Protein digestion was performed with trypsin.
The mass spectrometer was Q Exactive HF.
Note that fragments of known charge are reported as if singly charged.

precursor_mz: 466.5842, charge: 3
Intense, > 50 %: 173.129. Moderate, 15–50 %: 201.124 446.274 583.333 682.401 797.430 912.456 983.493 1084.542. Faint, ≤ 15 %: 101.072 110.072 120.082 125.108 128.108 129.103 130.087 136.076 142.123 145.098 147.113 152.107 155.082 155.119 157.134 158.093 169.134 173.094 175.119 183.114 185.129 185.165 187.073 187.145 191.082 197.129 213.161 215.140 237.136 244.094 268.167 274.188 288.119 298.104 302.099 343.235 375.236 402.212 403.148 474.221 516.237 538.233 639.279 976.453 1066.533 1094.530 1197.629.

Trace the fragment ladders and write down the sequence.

For the precursor at m/z 466.5842 in charge state 3+, the neutral mass is 1396.731 Da.

Here is the y series, read from the C-terminus and starting from water plus a proton (19.018):
y1 175.119: +156.101 = R
y2 274.188: +99.069 = V
y3 375.236: +101.048 = T
y4 446.274: +71.038 = A
y5 583.333: +137.059 = H
y6 682.401: +99.068 = V
y7 797.430: +115.029 = D
y8 912.456: +115.026 = D
y9 983.493: +71.037 = A
y10 1084.542: +101.049 = T
y11 1197.629: +113.087 = L/I
Between the last y ion and the whole peptide (MH+): 200.11 = maybe L/I + S, or T + V; order not shown

These steps get as far as <gap 200.11>LTADDVHATVR, leaving the gaps open. Read L as L or I.

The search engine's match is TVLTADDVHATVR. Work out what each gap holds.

- TV: calculated 200.116, observed 200.11
Its calculated mass is 1396.731 Da, and the precursor gives 1396.731.

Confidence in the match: high, 99%
Annotated peaks:
175.119 → y(1)
274.188 → y(2)
375.236 → y(3)
446.274 → y(4)
583.333 → y(5)
682.401 → y(6)
797.430 → y(7)
912.456 → y(8)
983.493 → y(9)
1084.542 → y(10)
1197.629 → y(11)
201.124 → b(2)
158.093 → y(1)-NH3
1066.533 → y(10)-H2O
183.114 → b(2)-H2O
173.129 → a(2)
145.098 → internal TA-CO
155.082 → internal TA-H2O
173.094 → internal TA
185.165 → internal VL-CO
187.073 → internal AD
187.145 → internal LT-CO
197.129 → internal LT-H2O
213.161 → internal VL
215.140 → internal LT
237.136 → internal VH
288.119 → internal TAD
302.099 → internal ADD
403.148 → internal TADD
110.072 → immonium H